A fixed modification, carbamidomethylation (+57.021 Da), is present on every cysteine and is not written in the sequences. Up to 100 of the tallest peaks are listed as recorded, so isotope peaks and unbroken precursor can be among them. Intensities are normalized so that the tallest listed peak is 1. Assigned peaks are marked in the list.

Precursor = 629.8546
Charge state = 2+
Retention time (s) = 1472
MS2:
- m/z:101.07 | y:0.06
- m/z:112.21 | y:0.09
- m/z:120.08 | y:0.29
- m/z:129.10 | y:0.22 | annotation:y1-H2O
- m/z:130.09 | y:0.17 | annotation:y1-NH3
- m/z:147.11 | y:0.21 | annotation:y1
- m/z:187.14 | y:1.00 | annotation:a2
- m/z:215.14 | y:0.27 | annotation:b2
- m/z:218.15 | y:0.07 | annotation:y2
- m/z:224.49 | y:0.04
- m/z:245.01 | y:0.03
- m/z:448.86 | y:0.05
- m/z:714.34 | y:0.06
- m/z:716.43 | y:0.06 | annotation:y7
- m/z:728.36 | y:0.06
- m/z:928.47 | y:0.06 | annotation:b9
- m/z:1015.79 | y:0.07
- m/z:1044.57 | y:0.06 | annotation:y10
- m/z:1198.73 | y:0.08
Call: TIVNDKGEAIAK [fairly confident, 90%]
Formula: C54H95N15O19; Calculated mass: 1257.6929 Da; Matched intensity: 72%; Cleavages seen: 5 of 11; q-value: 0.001; From protein: Outer membrane protein beta-barrel domain-containing protein (TPE_2783, S5ZXK8); Position in protein: 177-188; Residues the ladder does not order: T1-I2, V3-D5, K6-A9

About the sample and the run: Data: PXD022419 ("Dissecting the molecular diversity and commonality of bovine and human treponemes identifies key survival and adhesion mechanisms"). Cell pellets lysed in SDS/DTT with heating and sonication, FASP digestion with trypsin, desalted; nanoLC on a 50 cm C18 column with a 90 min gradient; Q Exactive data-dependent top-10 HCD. The sample: organism: Treponema pedis; material: cell pellet. Protein cleavage by trypsin. Measurements were performed with Q Exactive as the instrument.